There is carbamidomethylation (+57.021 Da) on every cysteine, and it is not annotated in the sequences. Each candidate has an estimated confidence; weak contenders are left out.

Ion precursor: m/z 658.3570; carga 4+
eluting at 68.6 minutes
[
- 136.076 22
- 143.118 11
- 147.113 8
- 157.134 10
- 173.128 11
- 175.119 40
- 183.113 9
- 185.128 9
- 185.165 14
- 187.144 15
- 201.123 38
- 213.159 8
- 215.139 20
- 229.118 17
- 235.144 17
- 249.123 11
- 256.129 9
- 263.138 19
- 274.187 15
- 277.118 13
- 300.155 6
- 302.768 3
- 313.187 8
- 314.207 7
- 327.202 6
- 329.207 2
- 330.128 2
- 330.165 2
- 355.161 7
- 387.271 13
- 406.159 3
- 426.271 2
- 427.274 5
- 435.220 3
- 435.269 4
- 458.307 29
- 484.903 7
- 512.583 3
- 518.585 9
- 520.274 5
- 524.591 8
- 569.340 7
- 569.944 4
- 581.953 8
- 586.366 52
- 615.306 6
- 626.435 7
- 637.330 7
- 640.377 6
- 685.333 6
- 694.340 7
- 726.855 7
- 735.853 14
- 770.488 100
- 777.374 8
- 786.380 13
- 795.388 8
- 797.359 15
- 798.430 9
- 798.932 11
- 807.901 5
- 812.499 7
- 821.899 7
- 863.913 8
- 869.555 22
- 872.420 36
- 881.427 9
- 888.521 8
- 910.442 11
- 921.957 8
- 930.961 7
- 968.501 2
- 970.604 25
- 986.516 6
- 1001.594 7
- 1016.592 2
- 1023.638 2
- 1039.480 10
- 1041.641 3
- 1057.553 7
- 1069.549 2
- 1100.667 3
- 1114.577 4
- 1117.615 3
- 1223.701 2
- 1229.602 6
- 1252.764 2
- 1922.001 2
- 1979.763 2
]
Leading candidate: EVAKKTDDVAGDGTTTATVLAQALVR (0.99)
PTMs: none
Monoisotopic mass: 2629.3923 Da
Precursor error: +2.5 ppm
Explained intensity: 61%
Measured neutral mass: 2629.399 Da
Stretches of unproven order: E1-V2, K4-V9, G13-T14
Annotation: internal-LA-CO at 157.134, y1 at 175.119, internal-LA at 185.128, internal-VL-CO at 185.165, a2 at 201.123, internal-VL at 213.159, b2 at 229.118, y2 at 274.187, b3 at 300.155, internal-LAQ at 313.187, internal-TVL at 314.207, y6 2+ at 329.207, internal-DDV at 330.128, y3 at 387.271, b8-H2O 2+ at 435.220, y4 at 458.307, b10-H2O 2+ at 520.274, y5-NH3 at 569.340, y5 at 586.366, b12 2+ at 615.306, b14-H2O 2+ at 685.333, b14 2+ at 694.340, b15-H2O 2+ at 735.853, y7 at 770.488, b16-H2O 2+ at 786.380, b16 2+ at 795.388, b17-H2O 2+ at 821.899, y8 at 869.555, b18-H2O 2+ at 872.420, b18 2+ at 881.427, b19-H2O 2+ at 921.957, b19 2+ at 930.961, b9-H2O at 968.501, y9 at 970.604, b9 at 986.516, y10-H2O at 1023.638, y10 at 1041.641, b10 at 1057.553, b11 at 1114.577, b12 at 1229.602
Probably co-isolated: FEELCSDLFR, 2+, precursor 658.31. Ions: b2 at 277.118, b3 at 406.159, y3 at 435.269, y5 at 637.330, y6 at 797.359, y7 at 910.442, y8 at 1039.480

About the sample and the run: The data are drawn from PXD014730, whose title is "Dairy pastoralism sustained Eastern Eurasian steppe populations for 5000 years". Recorded for this sample: organism: Homo sapiens (ancient); material: dental calculus; extract: demineralized, SP3 protein extraction. The digesting enzyme was trypsin. The measurements were made on Q Exactive.